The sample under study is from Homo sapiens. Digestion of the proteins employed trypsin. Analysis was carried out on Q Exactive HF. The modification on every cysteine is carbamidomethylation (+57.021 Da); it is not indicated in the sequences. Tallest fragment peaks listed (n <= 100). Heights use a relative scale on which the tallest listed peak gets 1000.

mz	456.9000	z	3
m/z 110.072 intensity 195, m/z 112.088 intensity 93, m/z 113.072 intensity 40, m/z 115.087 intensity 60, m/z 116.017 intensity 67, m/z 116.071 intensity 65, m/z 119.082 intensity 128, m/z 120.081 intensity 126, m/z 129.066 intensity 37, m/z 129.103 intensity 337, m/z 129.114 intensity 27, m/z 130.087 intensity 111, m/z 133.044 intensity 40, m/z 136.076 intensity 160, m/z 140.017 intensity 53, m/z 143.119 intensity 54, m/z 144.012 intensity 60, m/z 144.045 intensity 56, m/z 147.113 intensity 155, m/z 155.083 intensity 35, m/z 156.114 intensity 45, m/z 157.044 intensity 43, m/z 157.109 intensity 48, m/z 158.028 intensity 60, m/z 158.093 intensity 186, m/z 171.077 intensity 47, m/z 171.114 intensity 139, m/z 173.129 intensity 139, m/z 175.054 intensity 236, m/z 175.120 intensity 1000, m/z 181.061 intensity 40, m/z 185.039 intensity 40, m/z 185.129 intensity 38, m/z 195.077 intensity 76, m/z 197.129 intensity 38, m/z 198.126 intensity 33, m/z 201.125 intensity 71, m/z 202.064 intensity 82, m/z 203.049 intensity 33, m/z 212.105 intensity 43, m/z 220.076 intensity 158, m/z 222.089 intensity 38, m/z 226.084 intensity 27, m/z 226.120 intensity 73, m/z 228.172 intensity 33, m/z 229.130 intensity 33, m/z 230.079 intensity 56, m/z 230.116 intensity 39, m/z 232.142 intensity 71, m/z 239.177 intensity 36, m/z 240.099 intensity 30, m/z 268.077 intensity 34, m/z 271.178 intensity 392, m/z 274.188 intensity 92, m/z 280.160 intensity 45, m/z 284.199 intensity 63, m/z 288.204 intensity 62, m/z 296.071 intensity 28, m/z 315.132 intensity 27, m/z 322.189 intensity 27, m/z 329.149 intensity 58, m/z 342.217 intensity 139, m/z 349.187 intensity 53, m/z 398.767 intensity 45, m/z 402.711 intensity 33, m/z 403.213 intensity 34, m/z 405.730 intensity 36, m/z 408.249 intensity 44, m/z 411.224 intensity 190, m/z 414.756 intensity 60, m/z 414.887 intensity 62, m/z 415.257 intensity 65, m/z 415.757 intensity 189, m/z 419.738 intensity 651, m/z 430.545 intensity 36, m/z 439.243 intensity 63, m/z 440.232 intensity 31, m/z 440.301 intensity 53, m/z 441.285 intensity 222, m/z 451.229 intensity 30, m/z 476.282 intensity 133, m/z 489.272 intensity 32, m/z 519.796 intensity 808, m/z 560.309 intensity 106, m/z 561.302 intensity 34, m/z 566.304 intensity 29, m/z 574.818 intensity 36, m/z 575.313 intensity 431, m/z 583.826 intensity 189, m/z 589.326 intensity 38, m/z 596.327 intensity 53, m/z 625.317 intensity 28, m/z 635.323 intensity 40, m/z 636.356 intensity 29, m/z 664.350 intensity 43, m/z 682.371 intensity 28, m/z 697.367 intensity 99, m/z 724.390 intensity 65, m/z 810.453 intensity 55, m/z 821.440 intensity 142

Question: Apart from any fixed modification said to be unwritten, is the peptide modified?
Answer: Yes, the peptide is modified: acetylation on the N-terminus.

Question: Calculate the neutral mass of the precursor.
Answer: 1367.678 Da, calculated as (m/z − 1.00728) × 3.

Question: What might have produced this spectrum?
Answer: [Acetyl]-CQSLPQRPNAR
Chance of being right: 90%

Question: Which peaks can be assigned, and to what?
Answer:
- R-NH3 immonium, 112.088
- R immonium, 129.114
- C(cam) immonium, 133.044
- y1-H2O, 157.109
- y1-NH3, 158.093
- int. SL-CO, 173.129
- a1, 175.054
- y1, 175.120
- int. PQ-CO, 198.126
- int. SL, 201.125
- b1, 203.049
- int. PN, 212.105
- int. PQ, 226.120
- y4(2+), 229.130
- y7-NH3(2+), 411.224
- y7(2+), 419.738
- y4-H2O, 439.243
- y4-NH3, 440.232
- precursor-NH3(3+), 451.229
- y8(2+), 476.282
- y9(2+), 519.796
- y10-H2O(2+), 574.818
- y10-NH3(2+), 575.313
- y10(2+), 583.826
- y5-NH3, 596.327
- y6-NH3, 724.390
- y7-NH3, 821.440

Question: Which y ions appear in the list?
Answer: y1, y4, y7, y8, y9 and y10.

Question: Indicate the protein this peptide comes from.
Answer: Laminin subunit beta-3 (LAMB3, Q13751), residues 173 to 183.